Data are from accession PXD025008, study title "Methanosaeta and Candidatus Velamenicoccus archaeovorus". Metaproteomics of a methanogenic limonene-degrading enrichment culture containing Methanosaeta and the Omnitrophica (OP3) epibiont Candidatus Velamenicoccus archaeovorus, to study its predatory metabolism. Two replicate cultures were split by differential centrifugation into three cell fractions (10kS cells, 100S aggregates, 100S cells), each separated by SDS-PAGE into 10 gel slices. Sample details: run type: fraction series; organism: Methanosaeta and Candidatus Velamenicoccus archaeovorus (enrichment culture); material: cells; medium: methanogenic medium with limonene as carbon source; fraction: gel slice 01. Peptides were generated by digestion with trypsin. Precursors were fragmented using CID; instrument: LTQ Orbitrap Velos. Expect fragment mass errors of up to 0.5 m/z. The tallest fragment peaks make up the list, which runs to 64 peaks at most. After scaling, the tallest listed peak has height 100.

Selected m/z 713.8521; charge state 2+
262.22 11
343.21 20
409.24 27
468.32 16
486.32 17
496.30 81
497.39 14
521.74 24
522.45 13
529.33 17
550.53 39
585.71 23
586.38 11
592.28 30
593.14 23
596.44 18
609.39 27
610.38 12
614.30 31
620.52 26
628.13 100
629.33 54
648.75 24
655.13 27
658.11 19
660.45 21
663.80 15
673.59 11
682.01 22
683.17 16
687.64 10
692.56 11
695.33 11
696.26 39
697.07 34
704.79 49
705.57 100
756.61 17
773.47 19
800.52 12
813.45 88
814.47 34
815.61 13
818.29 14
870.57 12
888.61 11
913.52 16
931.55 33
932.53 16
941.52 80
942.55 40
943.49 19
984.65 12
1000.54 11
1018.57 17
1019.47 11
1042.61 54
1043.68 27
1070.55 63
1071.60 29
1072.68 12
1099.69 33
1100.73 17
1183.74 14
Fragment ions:
* 262.22 = y2
* 409.24 = y3
* 496.30 = y4
* 609.39 = y5
* 813.45 = y7
* 941.52 = y8
* 1070.55 = y9
* 1183.74 = y10
* 628.13 = y11++
* 486.32 = b5
* 614.30 = b6
* 818.29 = b8
* 931.55 = b9
* 1018.57 = b10
* 468.32 = b5-H2O
* 596.44 = b6-H2O
* 913.52 = b9-H2O
* 1000.54 = b10-H2O
* 586.38 = a6
* 592.28 = y10++ or y5-NH3
* 704.79 = parent-H2O++
* 497.39 = y4 isotope
* 610.38 = y5 isotope
* 814.47 = y7 isotope
* 932.53 = b9 isotope
* 942.55 = y8 isotope
* 1019.47 = b10 isotope
* 1071.60 = y9 isotope
Assignment: TAALEQGM[Oxidation]ISFSR
Reliability: high
Calculated monoisotopic mass: 1425.6922 Da; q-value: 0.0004; Neutral mass: 1425.690 Da; Residues the ladder does not order: T1-A2, G7-M8, S12-R13